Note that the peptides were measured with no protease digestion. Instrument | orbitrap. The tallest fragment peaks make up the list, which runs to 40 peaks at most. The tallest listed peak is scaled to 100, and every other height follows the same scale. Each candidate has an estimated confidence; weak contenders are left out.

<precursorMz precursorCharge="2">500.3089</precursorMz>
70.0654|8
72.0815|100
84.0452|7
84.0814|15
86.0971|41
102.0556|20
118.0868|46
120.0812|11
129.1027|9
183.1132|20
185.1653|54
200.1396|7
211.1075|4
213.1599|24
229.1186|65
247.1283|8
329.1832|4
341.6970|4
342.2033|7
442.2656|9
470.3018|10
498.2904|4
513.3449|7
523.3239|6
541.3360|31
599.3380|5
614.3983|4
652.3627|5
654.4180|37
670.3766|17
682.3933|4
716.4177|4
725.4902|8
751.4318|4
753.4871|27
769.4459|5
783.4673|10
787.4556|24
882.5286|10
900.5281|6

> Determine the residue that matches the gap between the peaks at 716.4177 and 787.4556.
The two peaks differ by 71.0379; this matches alanine (A), residue mass 71.0371.

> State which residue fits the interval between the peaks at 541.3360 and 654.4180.
The spacing of 113.0820 matches leucine or isoleucine (L/I), whose residue mass is 113.0841.

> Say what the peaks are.
118.0868: y1 +V; 247.1283: y2 +E; 716.4177: y6; 787.4556: y7 +A; 213.1599: b2 +VL; 541.3360: b5 +AKE; 654.4180: b6 +L; 753.4871: b7 +V; 882.5286: b8 +E; 229.1186: y2-H2O; 769.4459: y7-H2O; 523.3239: b5-H2O; 185.1653: a2; 725.4902: a7; 200.1396: int(AK); 329.1832: int(AKE); 342.2033: int(ELV); 442.2656: int(LAKE); 72.0815: immonium V; 84.0452: immonium E-H2O; 84.0814: immonium K-NH3; 86.0971: immonium L/I; 102.0556: immonium E

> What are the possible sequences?
#1 VLAKELVEV: 99%

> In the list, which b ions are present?
b2, b5, b6, b7 and b8.